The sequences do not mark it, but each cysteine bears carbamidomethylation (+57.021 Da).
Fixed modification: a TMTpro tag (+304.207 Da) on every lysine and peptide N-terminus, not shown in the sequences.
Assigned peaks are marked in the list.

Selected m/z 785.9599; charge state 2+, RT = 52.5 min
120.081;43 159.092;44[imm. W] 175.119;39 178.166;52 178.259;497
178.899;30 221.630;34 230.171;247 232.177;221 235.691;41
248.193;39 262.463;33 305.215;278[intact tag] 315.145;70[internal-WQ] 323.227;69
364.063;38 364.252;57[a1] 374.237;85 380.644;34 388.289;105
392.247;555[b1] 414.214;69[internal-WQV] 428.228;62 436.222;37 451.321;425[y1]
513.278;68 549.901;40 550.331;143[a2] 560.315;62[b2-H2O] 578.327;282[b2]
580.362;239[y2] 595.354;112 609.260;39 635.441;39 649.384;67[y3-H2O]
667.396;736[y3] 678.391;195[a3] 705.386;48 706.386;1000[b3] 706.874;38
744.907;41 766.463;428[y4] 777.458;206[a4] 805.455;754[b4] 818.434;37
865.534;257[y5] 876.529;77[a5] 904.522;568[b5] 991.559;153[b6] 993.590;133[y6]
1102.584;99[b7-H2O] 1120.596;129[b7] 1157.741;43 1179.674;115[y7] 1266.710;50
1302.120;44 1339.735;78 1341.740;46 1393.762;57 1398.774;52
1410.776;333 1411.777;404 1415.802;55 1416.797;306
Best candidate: SWQVVSEK
Match confidence: 0.99
Precursor error: +2.6 ppm | Bond coverage: 7 of 7 | Source protein: Titin (Ttn, A2ASS6) | Position in protein: 30283-30290 | Species: Mus musculus | Precursor neutral mass: 1569.905 Da

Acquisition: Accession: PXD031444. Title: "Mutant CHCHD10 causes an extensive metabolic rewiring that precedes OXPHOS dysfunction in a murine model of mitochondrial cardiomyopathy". This sample is of Mus musculus origin. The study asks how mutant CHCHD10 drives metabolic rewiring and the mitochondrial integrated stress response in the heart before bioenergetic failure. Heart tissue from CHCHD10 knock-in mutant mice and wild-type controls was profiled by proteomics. Recorded for this sample: material: heart. Digest: trypsin. Instrument used: Orbitrap Fusion Lumos. Fragmentation used: HCD.